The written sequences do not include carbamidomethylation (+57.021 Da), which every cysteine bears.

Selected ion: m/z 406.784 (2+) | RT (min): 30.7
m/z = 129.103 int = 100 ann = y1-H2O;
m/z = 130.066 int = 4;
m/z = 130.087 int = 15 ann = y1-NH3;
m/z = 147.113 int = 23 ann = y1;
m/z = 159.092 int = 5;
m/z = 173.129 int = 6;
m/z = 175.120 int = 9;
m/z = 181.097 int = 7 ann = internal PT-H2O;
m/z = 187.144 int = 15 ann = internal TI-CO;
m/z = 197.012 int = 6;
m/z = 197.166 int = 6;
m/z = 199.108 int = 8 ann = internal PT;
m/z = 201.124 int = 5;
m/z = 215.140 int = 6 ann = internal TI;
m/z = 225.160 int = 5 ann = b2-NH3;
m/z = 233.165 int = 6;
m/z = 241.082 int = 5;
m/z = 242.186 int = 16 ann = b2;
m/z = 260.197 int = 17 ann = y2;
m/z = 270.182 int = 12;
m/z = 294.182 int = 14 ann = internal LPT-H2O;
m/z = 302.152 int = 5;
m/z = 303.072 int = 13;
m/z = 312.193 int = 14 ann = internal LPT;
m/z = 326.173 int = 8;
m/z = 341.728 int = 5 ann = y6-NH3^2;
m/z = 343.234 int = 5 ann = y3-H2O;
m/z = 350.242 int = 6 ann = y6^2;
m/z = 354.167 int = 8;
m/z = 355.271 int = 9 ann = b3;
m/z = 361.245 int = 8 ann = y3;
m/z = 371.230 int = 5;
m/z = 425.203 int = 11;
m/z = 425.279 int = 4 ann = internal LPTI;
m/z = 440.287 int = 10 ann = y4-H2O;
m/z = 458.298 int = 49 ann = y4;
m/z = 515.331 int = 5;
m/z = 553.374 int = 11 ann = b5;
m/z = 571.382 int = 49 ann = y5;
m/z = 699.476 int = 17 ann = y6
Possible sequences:
1. LKLPTIK (secure, 99%)
Chemical formula: C39H73N9O9 | Calculated mass: 811.5531 Da | Share of listed intensity explained: 78% | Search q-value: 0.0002 | Precursor neutral mass: 811.553 Da

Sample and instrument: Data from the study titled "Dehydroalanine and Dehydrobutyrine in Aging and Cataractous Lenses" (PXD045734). The sample was prepared from Homo sapiens. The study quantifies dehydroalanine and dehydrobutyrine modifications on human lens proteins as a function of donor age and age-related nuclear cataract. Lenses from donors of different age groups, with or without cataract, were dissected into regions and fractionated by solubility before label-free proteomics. The digestion used trypsin. The peptide ions were fragmented by HCD; the mass spectrometer was Q Exactive.